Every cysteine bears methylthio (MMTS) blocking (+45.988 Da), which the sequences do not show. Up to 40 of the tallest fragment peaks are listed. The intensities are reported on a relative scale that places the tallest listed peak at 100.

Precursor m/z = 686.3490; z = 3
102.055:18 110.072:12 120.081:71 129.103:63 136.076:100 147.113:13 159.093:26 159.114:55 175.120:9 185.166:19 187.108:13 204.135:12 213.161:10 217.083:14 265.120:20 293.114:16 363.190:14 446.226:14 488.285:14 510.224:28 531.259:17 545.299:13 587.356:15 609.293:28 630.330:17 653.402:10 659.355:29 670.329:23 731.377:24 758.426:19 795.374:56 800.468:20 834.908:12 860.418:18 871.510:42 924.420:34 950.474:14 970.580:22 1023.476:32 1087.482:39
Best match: VLKPGGTFAVYEWVM[Oxidation]TDK
Confidence: 0.99
Modifications: oxidation on M15
Molecular formula: C96H145N21O27S
Theoretical neutral mass: 2056.0339 Da
Mass error: -4.3 ppm
Matched intensity: 73%
Bond coverage: 11 of 17
Source protein: Sterol 24-C-methyltransferase ERG6 (ERG6, P25087)
Location: 213-230
Species: Saccharomyces cerevisiae
Assignments:
| m/z | ion |
|---|---|
| 136.08 | immonium Y |
| 120.08 | immonium F |
| 129.10 | y1-H2O |
| 795.37 | y6 |
| 871.51 | b9 |
| 1087.48 | y8 |
| 924.42 | y7 |
| 609.29 | y5 |
| 510.22 | y4 |
| 159.09 | immonium W |
| 731.38 | y6-CH4SO |
| 970.58 | b10 |
| 800.47 | b8 |
| 265.12 | int. YE-CO |
| 185.17 | a2 |
| 860.42 | y7-CH4SO |
| 102.06 | immonium E |
| 531.26 | int. PGGTFA |
| 293.11 | int. YE |
| 363.19 | y3 |
| 217.08 | int. TD |
| 446.23 | y4-CH4SO |
| 147.11 | y1 |
| 545.30 | y5-CH4SO |
| 653.40 | b7 |
| 213.16 | b2 |

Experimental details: Organism of origin: Saccharomyces cerevisiae. Sample details: material: mitochondria; method: Orbitrap Exploris 480, DDA positive mode. Protease for the digest: trypsin.